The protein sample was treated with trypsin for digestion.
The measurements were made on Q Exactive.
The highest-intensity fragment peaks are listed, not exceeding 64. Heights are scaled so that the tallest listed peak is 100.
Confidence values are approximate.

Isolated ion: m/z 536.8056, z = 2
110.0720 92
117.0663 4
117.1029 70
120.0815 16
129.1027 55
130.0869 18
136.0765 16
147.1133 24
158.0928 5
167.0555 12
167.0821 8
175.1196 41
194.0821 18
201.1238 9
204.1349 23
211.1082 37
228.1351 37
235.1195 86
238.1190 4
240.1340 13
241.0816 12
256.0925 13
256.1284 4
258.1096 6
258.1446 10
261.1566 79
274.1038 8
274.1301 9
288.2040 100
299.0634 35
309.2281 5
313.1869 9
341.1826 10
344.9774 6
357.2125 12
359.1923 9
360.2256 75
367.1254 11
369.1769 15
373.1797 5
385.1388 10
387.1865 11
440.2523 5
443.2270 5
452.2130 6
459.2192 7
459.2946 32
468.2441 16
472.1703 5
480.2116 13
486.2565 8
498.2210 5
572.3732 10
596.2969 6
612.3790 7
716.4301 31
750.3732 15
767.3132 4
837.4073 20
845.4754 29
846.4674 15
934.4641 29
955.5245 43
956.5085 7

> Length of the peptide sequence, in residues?
Peptide length = 11 residues.

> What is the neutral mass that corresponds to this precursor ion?
1071.597 Da, where the mass equals 2 times (m/z − 1.00728).

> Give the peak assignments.
  147.1133 y1 +K
  204.1349 y2 +G
  261.1566 y3 +G
  360.2256 y4 +V
  459.2946 y5 +V
  572.3732 y6 +I
  716.4301 y8 +GS
  845.4754 y9 +E
  228.1351 b2 +VQ
  129.1027 y1-18
  130.0869 y1-17
  955.5245 y10-18
  956.5085 y10-17
  211.1082 b2-17
  240.1340 int. GSI-18
  256.0925 int. EGS-18
  258.1446 int. GSI
  274.1038 int. EGS
  313.1869 int. VVGG
  357.2125 int. GSIV
  387.1865 int. EGSI

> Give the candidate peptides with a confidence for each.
{"VQEGSIVVGGK": 0.99}

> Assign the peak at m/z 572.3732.
At m/z 572.3732: y6, corresponding to the last 6 residues (IVVGGK), charge 1+.

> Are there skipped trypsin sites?
None were missed.